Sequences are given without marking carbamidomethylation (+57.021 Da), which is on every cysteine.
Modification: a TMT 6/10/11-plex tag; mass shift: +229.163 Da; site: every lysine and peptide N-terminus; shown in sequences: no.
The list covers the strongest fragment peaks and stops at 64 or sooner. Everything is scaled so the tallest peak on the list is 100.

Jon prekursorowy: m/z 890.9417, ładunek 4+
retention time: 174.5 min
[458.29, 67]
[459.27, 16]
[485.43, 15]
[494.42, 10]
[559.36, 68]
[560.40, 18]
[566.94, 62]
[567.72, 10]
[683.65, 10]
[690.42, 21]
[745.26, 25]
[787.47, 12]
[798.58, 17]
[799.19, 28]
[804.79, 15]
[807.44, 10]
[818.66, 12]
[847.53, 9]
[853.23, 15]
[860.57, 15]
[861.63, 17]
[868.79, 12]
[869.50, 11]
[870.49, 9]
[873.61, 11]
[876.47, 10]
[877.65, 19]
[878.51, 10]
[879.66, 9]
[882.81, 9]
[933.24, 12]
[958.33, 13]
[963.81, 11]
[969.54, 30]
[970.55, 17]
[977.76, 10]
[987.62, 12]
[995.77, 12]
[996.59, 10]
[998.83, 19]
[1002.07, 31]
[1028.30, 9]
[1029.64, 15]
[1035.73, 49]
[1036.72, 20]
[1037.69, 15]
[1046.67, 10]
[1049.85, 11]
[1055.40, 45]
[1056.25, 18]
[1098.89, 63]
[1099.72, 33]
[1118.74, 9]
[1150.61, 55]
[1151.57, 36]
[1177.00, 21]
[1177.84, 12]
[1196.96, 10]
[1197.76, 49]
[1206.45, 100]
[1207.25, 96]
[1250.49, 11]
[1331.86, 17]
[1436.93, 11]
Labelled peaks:
* 458.29 = y4
* 559.36 = y5
* 690.42 = y6
* 860.57 = y8
* 683.65 = y13^2
* 877.65 = y17^2
* 963.81 = y19^2
* 1206.45 = y23^2
* 787.47 = b5
* 987.62 = b7
* 1150.61 = b8
* 933.24 = b15^2
* 998.83 = b16^2
* 1055.40 = b17^2
* 1098.89 = b18^2
* 1177.00 = b20^2
* 1250.49 = b21^2
* 969.54 = b7-H2O
* 459.27 = y4 iso1
* 560.40 = y5 iso1
* 970.55 = b7-H2O iso1
* 1151.57 = b8 iso1
Top hit: SPEDELSYPQLFTAGMLSGVFTTGIMTPGER - 0.90
Theoretical neutral mass: 3559.7418 Da; Error: -1.1 ppm; Explained intensity: 46%; Bonds covered: 15 of 30; Source protein: Mitochondrial carnitine/acylcarnitine carrier protein (Slc25a20, Q9Z2Z6); Taxon: Mus musculus

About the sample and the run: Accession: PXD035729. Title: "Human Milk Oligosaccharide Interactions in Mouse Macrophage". The origin of the sample is Mus musculus. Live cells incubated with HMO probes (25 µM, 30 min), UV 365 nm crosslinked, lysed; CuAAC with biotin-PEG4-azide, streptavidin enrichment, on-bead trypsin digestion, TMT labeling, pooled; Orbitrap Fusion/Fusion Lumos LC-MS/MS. Sample details: strain: RAW 264.7; material: macrophage cells; extract: streptavidin enrichment of probe-crosslinked proteins. The protein sample was treated with trypsin for digestion. Fragmentation: CID. Fragments were measured at unit resolution, so match them within 0.5 m/z.